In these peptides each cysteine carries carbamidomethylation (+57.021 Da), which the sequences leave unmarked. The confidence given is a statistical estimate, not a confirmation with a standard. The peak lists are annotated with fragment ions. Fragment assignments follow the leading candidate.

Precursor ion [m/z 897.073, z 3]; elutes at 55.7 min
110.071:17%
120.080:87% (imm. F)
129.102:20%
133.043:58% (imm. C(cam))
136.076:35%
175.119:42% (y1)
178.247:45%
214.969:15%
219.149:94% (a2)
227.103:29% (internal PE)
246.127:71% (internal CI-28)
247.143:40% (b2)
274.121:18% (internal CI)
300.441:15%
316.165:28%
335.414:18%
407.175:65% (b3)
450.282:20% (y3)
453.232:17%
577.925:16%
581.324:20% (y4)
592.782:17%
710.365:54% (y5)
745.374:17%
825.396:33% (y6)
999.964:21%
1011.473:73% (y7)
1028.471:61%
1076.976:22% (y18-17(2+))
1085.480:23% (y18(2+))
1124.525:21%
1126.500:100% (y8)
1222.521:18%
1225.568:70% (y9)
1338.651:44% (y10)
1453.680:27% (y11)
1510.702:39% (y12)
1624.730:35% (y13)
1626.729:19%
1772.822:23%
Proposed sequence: FVCIDGPEFNGDLVDWDEMFKR (0.99)
Mods: only the fixed ones; Explained intensity: 72%; Measured neutral mass: 2688.197 Da; Order taken from the database: F1-V2, D5-F9, F20-K21

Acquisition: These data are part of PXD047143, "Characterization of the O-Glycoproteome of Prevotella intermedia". organism=Prevotella intermedia ATCC 25611 = DSM 20706. Experimental condition: strain: ATCC 25611. Digest: trypsin. The measurements were made on Orbitrap Fusion Lumos.